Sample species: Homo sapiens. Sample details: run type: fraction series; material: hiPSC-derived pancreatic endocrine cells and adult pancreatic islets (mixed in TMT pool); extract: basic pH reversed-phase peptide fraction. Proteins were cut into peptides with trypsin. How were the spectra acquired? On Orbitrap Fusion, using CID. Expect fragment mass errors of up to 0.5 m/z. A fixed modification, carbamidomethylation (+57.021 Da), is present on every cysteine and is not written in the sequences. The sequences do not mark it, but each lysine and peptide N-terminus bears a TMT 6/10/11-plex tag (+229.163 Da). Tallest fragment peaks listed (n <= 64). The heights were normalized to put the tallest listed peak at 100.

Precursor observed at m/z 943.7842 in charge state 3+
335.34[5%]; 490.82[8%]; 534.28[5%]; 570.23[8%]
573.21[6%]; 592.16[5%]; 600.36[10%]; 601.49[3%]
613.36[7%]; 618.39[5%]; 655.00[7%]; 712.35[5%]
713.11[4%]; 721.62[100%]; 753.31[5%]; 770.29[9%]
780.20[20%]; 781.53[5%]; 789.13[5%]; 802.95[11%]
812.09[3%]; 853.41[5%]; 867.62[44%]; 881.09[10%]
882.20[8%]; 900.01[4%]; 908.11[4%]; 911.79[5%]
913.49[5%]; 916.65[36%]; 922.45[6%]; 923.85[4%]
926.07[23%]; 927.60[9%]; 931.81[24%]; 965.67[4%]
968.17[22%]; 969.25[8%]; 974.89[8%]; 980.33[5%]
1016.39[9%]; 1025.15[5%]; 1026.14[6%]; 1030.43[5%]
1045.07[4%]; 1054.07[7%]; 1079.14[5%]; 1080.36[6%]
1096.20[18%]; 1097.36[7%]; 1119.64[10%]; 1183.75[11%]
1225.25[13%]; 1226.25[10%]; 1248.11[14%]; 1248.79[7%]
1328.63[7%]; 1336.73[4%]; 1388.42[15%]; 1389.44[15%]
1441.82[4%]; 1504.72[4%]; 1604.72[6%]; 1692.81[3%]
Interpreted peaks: 721.62 b12++ | 867.62 b14++ | 916.65 y16-H2O++ or y16-NH3++ | 931.81 b15++ | 968.17 y8 | 780.20 y6 | 1096.20 y9 | 1389.44 y11 M+1 | 1388.42 y11 | 1248.11 b21++ | 1225.25 y10 | 1183.75 b20++ | 802.95 b13++ or y13++ | 1226.25 y10 M+1 | 881.09 y7 | 1119.64 b19++ | 600.36 b3 | 1016.39 b17-H2O++ | 770.29 b5 | 490.82 b7++ | 570.23 b9++ | 969.25 y8 M+1 | 974.89 b16++ | 1097.36 y9 M+1 | 1054.07 b18++ | 922.45 b15-H2O++ | 1604.72 b13 | 753.31 b5-NH3 | 1079.14 y9-NH3 | 534.28 b8++ | 592.16 y4 | 1030.43 y18++ | 712.35 b12-H2O++ | 980.33 b7 | 601.49 b3 M+1
Suggested sequence: VRDGLPLSASTDYEQSTGMQECR (prob. 99%)
Modifications: only the fixed ones; Theoretical neutral mass: 2828.3272 Da; Precursor mass error: +1.3 ppm; Intensity explained: 75%; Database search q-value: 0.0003; From protein: Vesicle-trafficking protein SEC22a (SEC22A, Q96IW7); Neutral mass: 2828.331 Da